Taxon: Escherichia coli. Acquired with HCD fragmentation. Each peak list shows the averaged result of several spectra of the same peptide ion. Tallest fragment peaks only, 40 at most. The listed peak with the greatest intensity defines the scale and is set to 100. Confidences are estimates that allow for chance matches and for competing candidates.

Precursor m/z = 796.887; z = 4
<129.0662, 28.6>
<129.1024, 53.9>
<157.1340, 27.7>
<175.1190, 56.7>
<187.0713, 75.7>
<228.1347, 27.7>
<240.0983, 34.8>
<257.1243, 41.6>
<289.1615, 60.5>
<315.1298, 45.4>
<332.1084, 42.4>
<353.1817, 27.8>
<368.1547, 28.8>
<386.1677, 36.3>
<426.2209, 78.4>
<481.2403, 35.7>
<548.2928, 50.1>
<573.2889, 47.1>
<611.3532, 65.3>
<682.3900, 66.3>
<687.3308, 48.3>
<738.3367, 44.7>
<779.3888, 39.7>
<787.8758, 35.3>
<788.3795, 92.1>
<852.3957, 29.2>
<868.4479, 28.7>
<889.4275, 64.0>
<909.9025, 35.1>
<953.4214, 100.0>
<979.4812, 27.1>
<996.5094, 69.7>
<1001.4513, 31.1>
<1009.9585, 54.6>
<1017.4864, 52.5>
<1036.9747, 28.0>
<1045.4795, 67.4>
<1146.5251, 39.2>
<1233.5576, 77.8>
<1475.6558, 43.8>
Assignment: IQQQLAGEQVALSDEVNQSEQTTNFHNR
Confidence: confident
Modified residues: none
Formula: C132H210N42O50
Monoisotopic mass: 3183.5181 Da
Share of listed intensity explained: 88%
Backbone bonds with an ion: 21 of 27
From protein: Glutaminase 1 (glsA1, P77454)
Residues: 142-169
Taxon: Escherichia coli
Residues the ladder does not order: I1-L5, G7-E8, N17-Q18
Matched peaks:
175.1190  y1
289.1615  y2
426.2209  y3
573.2889  y4
687.3308  y5
788.3795  y6
889.4275  y7
1017.4864  y8
1146.5251  y9
1233.5576  y10
1475.6558  y12
738.3367  y12^2
787.8758  y13^2
852.3957  y14^2
909.9025  y15^2
953.4214  y16^2
1009.9585  y17^2
1045.4795  y18^2
611.3532  b5
682.3900  b6
868.4479  b8
996.5094  b9
1001.4513  y17-NH3^2
1036.9747  y18-NH3^2
353.1817  b3-NH3
481.2403  b4-NH3
979.4812  b9-NH3
129.0662  int(AG)
187.0713  int(GE)
228.1347  int(QV)
257.1243  int(QQ)
315.1298  int(GEQ)
332.1084  int(SDE)
386.1677  int(AGEQ)